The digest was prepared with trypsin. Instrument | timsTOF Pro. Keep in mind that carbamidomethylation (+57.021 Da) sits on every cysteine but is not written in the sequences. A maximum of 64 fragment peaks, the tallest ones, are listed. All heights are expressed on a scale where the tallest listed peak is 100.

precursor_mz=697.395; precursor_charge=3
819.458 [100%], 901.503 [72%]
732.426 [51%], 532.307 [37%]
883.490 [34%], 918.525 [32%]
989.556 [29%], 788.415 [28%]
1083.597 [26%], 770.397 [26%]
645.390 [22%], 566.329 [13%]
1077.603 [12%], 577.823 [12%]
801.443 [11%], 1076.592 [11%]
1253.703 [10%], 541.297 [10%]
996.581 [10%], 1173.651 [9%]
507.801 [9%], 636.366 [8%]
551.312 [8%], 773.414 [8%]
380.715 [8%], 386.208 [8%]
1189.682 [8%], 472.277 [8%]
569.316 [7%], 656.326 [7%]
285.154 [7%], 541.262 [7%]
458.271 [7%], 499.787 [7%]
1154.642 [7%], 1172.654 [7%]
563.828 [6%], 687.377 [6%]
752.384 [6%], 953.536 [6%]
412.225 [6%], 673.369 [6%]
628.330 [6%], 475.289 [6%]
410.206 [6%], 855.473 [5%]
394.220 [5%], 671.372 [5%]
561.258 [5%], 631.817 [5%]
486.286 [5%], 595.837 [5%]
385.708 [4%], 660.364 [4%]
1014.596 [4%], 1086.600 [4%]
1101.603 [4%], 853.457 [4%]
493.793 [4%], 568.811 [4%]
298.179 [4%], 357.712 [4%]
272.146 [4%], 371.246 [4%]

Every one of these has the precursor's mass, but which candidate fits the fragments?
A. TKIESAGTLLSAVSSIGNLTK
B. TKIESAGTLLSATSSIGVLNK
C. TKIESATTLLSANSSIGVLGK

A
For the b and y ions, the match counts are 19 for A, 13 for B and 1 for C.

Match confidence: 0.99
Fragment ions:
y4: 475.289
y5: 532.307
y6: 645.390
y7: 732.426
y8: 819.458
y9: 918.525
y10: 989.556
y11: 1076.592
y12: 1189.682
b4: 472.277
b7: 687.377
b8: 788.415
b9: 901.503
b10: 1014.596
b10++: 507.801
b11: 1101.603
b11++: 551.312
b12: 1172.654
b13++: 636.366
y7-H2O++: 357.712
y8-H2O: 801.443
y10-H2O++: 486.286
b5-H2O: 541.297
b8-H2O: 770.397
b8-H2O++: 385.708
b9-H2O: 883.490
b10-H2O: 996.581
b11-H2O: 1083.597
b12-H2O: 1154.642
b12-H2O++: 577.823
b13-H2O: 1253.703
b14-NH3++: 671.372
internal-IGN: 285.154
y11 isotope: 1077.603
b12 isotope: 1173.651